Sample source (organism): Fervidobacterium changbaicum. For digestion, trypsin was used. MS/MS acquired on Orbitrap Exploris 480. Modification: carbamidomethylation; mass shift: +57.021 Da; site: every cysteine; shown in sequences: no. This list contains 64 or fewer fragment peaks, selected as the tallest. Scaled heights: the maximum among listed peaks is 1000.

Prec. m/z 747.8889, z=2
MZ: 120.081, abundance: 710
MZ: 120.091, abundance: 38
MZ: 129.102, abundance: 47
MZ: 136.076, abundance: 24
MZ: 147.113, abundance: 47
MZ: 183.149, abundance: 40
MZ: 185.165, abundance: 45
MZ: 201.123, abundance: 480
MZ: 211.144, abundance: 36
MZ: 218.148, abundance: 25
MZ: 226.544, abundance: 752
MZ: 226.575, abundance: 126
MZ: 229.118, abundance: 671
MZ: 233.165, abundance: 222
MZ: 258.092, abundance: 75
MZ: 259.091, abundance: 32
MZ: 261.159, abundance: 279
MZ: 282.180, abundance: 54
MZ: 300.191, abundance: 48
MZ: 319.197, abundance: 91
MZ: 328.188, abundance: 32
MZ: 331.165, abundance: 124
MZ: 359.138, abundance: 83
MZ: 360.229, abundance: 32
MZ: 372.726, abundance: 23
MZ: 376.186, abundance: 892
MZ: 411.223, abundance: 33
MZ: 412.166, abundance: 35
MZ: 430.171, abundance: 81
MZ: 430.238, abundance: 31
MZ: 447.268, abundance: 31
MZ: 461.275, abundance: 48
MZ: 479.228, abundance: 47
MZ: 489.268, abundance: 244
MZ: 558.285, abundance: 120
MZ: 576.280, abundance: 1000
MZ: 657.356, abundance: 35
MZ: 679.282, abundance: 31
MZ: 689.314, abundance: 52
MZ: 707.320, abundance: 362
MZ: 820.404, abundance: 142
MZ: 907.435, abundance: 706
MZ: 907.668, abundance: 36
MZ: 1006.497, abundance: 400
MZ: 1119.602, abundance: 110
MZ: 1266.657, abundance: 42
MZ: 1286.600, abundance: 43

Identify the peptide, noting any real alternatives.
DIFLVSIMPCTAK [99%]

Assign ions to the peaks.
{"Imm-F": 120.081, "y1-H2O": 129.102, "y1": 147.113, "a2": 201.123, "y2": 218.148, "b2": 229.118, "internal IF-CO": 233.165, "internal PC": 258.092, "internal IF": 261.159, "internal LVS-H2O": 282.180, "internal LVS": 300.191, "y3": 319.197, "internal PCT": 359.138, "internal FLV": 360.229, "b3": 376.186, "a4": 461.275, "y4": 479.228, "b4": 489.268, "y5": 576.280, "b6-H2O": 657.356, "y6-H2O": 689.314, "y6": 707.320, "y7": 820.404, "y8": 907.435, "y9": 1006.497, "y11": 1266.657}

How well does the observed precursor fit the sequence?
The error is +0.7 ppm, given a calculated m/z of 747.8884.

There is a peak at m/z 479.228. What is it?
At m/z 479.228 the ion is y4, which denotes the last 4 residues (CTAK), charge 1+.

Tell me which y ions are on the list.
y1, y2, y3, y4, y5, y6, y7, y8, y9 and y11.